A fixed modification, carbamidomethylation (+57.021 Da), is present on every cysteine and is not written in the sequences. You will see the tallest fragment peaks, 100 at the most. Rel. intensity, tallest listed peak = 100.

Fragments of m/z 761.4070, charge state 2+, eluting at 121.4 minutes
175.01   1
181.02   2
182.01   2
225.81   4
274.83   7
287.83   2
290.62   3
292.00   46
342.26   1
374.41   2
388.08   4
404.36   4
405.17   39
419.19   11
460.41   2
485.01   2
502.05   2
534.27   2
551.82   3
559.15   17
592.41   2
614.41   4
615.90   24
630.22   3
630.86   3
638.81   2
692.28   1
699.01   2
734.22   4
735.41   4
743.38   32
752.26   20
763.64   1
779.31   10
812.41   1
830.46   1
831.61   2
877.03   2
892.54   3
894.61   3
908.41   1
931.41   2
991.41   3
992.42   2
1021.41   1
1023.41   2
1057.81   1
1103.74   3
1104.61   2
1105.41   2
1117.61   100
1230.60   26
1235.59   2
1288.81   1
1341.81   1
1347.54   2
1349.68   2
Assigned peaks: 419.19 y3 | 534.27 y4 | 779.31 y7 | 892.54 y8 | 1117.61 y10 | 559.15 y10^2 | 1230.60 y11 | 615.90 y11^2 | 292.00 b2 | 405.17 b3 | 630.22 b5 | 743.38 b6 | 931.41 b8 | 388.08 b3-NH3 | 812.41 b7-H2O | 752.26 parent-H2O^2
Suggested sequence: YQIPQISTGDMLR, probability 0.99
Chemical formula: C66H108N18O21S
Precursor mass error: +22.2 ppm
Share of listed intensity explained: 79%
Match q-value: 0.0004
Neutral mass: 1520.799 Da

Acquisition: In terms of species, the sample is from Desulfococcus multivorans DSM 2059. Recorded for this sample: strain: 1be1 (DSM 2059); material: cells; extract: whole-cell lysate, tryptic digest (soluble proteins, shotgun). For digestion, trypsin was used. The mass spectrometer was Bruker Daltonics amaZon series. MS2 resolution: low (0.5 m/z tolerance).